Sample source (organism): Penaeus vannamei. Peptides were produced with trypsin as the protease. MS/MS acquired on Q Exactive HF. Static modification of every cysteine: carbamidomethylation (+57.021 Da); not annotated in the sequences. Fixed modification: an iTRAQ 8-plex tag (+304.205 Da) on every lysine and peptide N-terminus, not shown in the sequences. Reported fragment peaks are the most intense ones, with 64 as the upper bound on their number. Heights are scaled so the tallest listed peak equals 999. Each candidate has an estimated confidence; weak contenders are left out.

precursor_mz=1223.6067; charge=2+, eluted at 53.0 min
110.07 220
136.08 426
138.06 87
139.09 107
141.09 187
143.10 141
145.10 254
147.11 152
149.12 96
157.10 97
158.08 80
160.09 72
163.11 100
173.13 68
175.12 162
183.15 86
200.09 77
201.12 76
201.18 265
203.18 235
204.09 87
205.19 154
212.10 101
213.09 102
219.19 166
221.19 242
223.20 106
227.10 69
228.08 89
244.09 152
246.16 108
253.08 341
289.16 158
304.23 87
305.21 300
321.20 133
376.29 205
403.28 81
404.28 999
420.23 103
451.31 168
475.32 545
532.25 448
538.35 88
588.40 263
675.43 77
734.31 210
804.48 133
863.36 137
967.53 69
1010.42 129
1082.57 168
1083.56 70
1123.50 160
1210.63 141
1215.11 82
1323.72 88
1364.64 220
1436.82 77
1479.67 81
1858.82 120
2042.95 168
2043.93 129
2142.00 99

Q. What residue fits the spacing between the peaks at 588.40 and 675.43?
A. The step is 87.03; serine (S) has residue mass 87.03 and matches it.

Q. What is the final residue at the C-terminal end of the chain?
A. It is arginine (R).

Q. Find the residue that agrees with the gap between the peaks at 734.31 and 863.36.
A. A difference of 129.05 is observed; it matches glutamate (E), residue mass 129.04.

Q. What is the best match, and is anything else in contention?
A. VALSEYDQILFESDNENR (confident)

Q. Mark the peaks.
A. y1 +R at 175.12 | y2 +N at 289.16 | y4 +NE at 532.25 | y6 +SD at 734.31 | y7 +E at 863.36 | y8 +F at 1010.42 | y9 +L at 1123.50 | y11 +QI at 1364.64 | y12 +D at 1479.67 | y15 +SEY at 1858.82 | y17 +AL at 2042.95 | b1 +V at 404.28 | b2 +A at 475.32 | b3 +L at 588.40 | b4 +S at 675.43 | b5 +E at 804.48 | b6 +Y at 967.53 | b7 +D at 1082.57 | b8 +Q at 1210.63 | b9 +I at 1323.72 | b10 +L at 1436.82 | a1 at 376.29 | p-NH3²⁺ at 1215.11 | internal LS-CO at 173.13 | internal LS at 201.12 | internal DQ at 244.09 | Y immonium at 136.08

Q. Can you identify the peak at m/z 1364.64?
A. It is y11 at m/z 1364.64: the last 11 residues (QILFESDNENR), charge 1+.

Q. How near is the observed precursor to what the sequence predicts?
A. Since the calculated m/z is 1223.6056, the error works out to +0.9 ppm.